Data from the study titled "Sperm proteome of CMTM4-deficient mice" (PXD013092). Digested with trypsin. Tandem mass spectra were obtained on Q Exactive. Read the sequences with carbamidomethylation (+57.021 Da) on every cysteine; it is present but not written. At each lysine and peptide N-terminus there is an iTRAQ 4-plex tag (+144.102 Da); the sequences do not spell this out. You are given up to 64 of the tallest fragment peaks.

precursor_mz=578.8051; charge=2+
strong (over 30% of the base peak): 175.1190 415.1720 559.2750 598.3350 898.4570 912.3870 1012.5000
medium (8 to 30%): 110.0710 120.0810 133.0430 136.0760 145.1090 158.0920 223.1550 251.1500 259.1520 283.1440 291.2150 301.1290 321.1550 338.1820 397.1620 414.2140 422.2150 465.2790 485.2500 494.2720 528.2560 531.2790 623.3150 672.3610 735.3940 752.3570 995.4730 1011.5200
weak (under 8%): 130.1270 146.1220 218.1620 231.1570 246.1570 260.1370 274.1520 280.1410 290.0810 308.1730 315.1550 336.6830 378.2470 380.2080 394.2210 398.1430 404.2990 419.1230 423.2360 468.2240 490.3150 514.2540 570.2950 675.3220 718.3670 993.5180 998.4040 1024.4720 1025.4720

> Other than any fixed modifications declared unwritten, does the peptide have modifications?
No modifications to list.

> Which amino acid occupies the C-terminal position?
R = arginine.

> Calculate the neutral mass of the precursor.
1155.596 Da, i.e. (m/z − 1.00728) × 2.

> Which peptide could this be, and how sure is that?
NYHIFYR [confident, 99%]

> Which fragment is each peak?
175.1190 = y1, 559.2750 = b3, 898.4570 = y6, 598.3350 = y4, 259.1520 = b1, 145.1090 = cleaved tag, 735.3940 = y5, 485.2500 = y3, 531.2790 = a3, 110.0710 = imm H, 136.0760 = imm Y, 301.1290 = YH internal, 321.1550 = y2-NH3, 422.2150 = b2, 223.1550 = HI-CO internal, 414.2140 = YHI internal, 158.0920 = y1-NH3, 120.0810 = imm F, 251.1500 = HI internal, 338.1820 = y2, 672.3610 = b4, 231.1570 = a1, 468.2240 = y3-NH3, 718.3670 = y5-NH3, 336.6830 = b4++, 394.2210 = a2, 570.2950 = precursor-NH3++

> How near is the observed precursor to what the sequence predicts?
Calculation gives m/z 578.8046, hence an error of +0.8 ppm.